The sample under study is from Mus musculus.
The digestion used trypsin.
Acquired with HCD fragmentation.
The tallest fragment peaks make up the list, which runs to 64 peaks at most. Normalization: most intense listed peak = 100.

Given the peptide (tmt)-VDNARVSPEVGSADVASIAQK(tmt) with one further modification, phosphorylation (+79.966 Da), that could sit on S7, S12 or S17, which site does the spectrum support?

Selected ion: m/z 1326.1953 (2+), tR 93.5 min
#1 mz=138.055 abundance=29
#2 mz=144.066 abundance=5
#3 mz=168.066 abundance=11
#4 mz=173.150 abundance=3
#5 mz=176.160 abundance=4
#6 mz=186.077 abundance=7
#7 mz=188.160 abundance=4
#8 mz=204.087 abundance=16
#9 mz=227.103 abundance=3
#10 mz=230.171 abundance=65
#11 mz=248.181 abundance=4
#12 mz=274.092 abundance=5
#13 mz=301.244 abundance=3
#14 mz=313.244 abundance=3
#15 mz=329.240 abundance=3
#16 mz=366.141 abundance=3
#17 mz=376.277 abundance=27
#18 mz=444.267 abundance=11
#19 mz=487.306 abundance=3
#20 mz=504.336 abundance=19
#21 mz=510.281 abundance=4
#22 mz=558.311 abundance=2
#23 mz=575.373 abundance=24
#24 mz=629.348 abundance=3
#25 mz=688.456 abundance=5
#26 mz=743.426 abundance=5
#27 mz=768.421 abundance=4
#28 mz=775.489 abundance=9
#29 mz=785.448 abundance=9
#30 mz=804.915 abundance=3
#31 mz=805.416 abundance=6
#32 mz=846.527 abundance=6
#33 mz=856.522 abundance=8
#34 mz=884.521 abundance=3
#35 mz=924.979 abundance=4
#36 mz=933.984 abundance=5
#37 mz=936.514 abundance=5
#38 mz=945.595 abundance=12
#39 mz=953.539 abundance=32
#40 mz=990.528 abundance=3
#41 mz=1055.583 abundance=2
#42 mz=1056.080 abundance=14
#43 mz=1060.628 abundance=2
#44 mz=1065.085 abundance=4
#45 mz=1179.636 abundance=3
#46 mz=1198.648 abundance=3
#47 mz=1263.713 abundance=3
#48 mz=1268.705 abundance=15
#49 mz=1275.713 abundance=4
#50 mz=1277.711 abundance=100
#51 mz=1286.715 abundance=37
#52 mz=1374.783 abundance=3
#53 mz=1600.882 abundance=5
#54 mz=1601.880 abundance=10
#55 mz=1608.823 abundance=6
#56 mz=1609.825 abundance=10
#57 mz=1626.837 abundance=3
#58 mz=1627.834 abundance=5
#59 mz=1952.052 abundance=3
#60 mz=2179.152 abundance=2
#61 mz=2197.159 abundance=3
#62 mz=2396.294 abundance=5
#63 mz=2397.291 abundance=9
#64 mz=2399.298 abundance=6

y_11 at 1275.713, y_12 at 1374.783 and y_14 at 1600.882 can be explained by S7 but not by S12. y_5 at 775.489, y_6 at 846.527 and y_7 at 945.595: consistent with S7, not with S17. (tmt)-VDNARVS(ph)PEVGSADVASIAQK(tmt), with S7 as the site.

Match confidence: very high
What each peak is: whole tag at 230.17 | a_1 at 301.24 | b_1 at 329.24 | y_1 at 376.28 | b_2 at 444.27 | y_2-NH3 at 487.31 | y_2 at 504.34 | b_3 at 558.31 | y_3 at 575.37 | b_4 at 629.35 | y_4 at 688.46 | b_5-NH3 at 768.42 | y_5 at 775.49 | b_5 at 785.45 | b_14-H3PO4^2+ at 804.92 | b_14-H3PO4^2+ iso1 at 805.42 | y_6 at 846.53 | a_6 at 856.52 | b_6 at 884.52 | y_16-H2O^2+ at 924.98 | y_16^2+ at 933.98 | y_7 at 945.60 | b_7-H3PO4 at 953.54 | y_19-H3PO4^2+ at 1055.58 | y_8 at 1060.63 | b_9-H3PO4 at 1179.64 | y_11 at 1275.71 | y_12 at 1374.78 | y_14 at 1600.88 | y_14 iso1 at 1601.88 | b_14-H3PO4 at 1608.82 | b_14-H3PO4 iso1 at 1609.83